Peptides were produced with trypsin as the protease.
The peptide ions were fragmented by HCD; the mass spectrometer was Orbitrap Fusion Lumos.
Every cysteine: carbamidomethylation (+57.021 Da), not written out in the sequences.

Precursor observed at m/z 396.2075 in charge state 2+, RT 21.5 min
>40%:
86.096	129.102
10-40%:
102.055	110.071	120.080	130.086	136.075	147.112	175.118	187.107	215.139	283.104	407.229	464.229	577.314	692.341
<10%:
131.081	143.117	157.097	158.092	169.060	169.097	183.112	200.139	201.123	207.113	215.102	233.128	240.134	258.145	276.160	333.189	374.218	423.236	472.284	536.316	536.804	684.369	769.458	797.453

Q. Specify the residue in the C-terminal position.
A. Arginine, i.e. R.

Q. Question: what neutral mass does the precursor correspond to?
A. The expression (m/z − 1.00728) × 2 evaluates to 790.400 Da.

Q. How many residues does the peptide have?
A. 7 residues long.

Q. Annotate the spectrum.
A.
  175.118 y1 +R
  464.229 y4 +SAM
  577.314 y5 +I
  692.341 y6 +D
  215.102 b2 +VD
  158.092 y1-NH3
  187.107 a2
  86.096 immonium L/I

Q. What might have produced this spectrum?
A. VDISAMR
Match confidence: 95%

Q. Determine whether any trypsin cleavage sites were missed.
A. None.